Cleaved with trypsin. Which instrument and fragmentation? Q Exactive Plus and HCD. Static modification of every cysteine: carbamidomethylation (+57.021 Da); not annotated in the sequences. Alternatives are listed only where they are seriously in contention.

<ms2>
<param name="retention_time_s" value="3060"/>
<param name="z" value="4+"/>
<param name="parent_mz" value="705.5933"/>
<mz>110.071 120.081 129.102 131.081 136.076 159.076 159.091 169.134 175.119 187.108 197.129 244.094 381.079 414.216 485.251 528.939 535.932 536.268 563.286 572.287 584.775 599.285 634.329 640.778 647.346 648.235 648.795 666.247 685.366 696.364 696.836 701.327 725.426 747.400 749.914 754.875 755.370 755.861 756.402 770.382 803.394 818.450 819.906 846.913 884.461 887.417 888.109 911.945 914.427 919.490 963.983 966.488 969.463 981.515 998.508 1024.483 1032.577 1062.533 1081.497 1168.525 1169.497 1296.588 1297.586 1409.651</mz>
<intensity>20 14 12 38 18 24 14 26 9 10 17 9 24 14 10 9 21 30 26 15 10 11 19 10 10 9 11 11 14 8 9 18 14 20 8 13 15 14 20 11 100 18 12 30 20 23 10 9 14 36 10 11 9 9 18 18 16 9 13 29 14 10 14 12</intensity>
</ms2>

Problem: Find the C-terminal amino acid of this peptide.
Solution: R, that is, arginine.

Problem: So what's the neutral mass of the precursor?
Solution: With 1.00728 as the proton mass, (m/z − 1.00728) × 4 = 2818.344 Da.

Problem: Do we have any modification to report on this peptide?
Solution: No, none to report.

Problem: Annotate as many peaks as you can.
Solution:
ion	m/z
immonium H	110.071
immonium F	120.081
a2	131.081
immonium Y	136.076
b2	159.076
immonium W	159.091
internal-PV-CO	169.134
y1	175.119
internal-PV	197.129
internal-NE	244.094
internal-LYH	414.216
y3	485.251
y13+++	535.932
y13+++ 13C	536.268
b5	572.287
b11-NH3++	599.285
y10++	648.795
b6	685.366
b13-H2O++	696.836
y5	701.327
y12++	754.875
y12++ 13C	755.370
b7	756.402
y13++	803.394
y14++	846.913
b8	884.461
y6	887.417
b9	998.508
y7	1024.483
y8	1081.497
y9	1168.525
y10	1296.588
y10 13C	1297.586
y11	1409.651

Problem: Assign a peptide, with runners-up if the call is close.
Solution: SALYHIAQNESPVLQSGHWSEYFR (confident)

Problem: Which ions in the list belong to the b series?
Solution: b2, b5, b6, b7, b8 and b9.